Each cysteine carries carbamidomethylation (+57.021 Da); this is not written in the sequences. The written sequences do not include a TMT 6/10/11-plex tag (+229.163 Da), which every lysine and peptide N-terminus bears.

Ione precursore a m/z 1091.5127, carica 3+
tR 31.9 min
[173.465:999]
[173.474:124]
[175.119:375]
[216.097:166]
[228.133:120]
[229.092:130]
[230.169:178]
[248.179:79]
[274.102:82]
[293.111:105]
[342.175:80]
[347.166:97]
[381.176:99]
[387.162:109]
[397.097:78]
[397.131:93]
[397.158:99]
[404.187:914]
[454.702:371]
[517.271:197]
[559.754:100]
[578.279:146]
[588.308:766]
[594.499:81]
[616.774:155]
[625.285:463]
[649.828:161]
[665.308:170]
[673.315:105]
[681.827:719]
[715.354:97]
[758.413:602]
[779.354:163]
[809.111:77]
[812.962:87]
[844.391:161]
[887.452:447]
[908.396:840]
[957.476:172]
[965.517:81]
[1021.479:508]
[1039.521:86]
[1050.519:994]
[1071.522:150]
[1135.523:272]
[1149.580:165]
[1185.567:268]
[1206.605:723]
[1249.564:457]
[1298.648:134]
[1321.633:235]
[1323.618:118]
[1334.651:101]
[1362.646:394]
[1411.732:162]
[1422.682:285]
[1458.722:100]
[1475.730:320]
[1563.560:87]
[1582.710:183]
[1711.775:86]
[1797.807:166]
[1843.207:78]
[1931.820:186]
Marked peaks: 175.119 = y1 +R, 347.166 = y3 +GD, 404.187 = y4 +G, 517.271 = y5 +I, 588.308 = y6 +A, 758.413 = y8 +GI, 887.452 = y9 +E, 1050.519 = y10 +Y, 1149.580 = y11 +V, 1206.605 = y12 +G, 1321.633 = y13 +D, 1422.682 = y14 +T, 1582.710 = y15 +C, 1797.807 = y17 +SQ, 578.279 = b4, 665.308 = b5 +S, 779.354 = b6 +N, 908.396 = b7 +E, 1021.479 = b8 +L, 1135.523 = b9 +N, 1249.564 = b10 +N, 1362.646 = b11 +I, 1475.730 = b12 +I, 387.162 = y4-NH3, 715.354 = b6-CH4SO, 844.391 = b7-CH4SO, 957.476 = b8-CH4SO, 1071.522 = b9-CH4SO, 1185.567 = b10-CH4SO, 1298.648 = b11-CH4SO, 1411.732 = b12-CH4SO, 1334.651 = a11, 216.097 = int(SQ), 228.133 = int(LN), 229.092 = int(NN), 274.102 = int(TDG), 293.111 = int(YE), 342.175 = int(LNN), 230.169 = cleaved tag
Suggested sequence: SGGM(ox)SNELNNIISQCTDGVYEGIAIGGDR
ID confidence: secure
Mods: oxidation on M4 | Calculated mass: 3271.5288 Da | Precursor error: -3.8 ppm | Explained intensity: 71% | Backbone bonds with an ion: 22 of 28 | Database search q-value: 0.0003 | Protein: ATP citrate synthase (CTHT_0015950, G0S246) | Species: Chaetomium thermophilum | Precursor neutral mass: 3271.516 Da

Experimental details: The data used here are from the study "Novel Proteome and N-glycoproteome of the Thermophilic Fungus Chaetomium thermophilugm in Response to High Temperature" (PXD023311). The sample was prepared from Thermochaetoides thermophila. Sample details: strain: CGMCC 3.17990; material: mycelium; medium: CCM medium; time: 3 days growth; temperature: 30, 50 and 55 °C mixed in one TMT set; fraction: 13. Protease: trypsin. MS instrument: Q Exactive Plus | fragmentation: HCD.